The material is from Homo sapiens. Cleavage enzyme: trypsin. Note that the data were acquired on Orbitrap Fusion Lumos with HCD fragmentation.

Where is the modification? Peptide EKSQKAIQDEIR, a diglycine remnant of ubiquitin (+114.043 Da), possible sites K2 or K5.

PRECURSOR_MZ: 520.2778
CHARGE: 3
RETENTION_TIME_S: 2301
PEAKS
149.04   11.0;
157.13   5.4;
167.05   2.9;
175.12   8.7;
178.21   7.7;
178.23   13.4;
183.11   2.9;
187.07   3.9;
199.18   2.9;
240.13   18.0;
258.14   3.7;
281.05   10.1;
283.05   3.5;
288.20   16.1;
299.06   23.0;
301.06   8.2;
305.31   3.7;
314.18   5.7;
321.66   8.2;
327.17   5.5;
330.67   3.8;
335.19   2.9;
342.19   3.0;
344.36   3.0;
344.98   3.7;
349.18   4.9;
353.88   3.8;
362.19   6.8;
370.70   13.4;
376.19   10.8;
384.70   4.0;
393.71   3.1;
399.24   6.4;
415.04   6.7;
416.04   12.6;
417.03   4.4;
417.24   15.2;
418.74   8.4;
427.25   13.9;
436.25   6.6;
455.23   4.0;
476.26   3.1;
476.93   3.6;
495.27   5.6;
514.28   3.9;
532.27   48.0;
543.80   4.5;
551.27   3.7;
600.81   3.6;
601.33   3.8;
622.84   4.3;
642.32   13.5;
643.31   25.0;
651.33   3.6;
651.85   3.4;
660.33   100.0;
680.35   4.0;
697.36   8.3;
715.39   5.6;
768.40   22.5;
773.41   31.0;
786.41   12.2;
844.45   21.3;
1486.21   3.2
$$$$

The fragment evidence, b2 at 258.14, y8^2 at 543.80 and y10^2 at 651.33, agrees with K5 but not with K2. K5 carries the modification: EKSQK[GG]AIQDEIR.

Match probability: 99%
Peak labels: y1 175.12, b2-18 240.13, b2 258.14, y2 288.20, int(K[GG]A) 314.18, y5-18^2 321.66, b3-18 327.17, y5^2 330.67, b5-18^2 349.18, b6-18^2 384.70, b6^2 393.71, y3-18 399.24, y3 417.24, b4-18 455.23, b8^2 514.28, y4 532.27, y8^2 543.80, y5-18 642.32, y5-17 643.31, y10^2 651.33, y5 660.33, b5-18 697.36, b5 715.39, b6-18 768.40, y6 773.41, b6 786.41, y7 844.45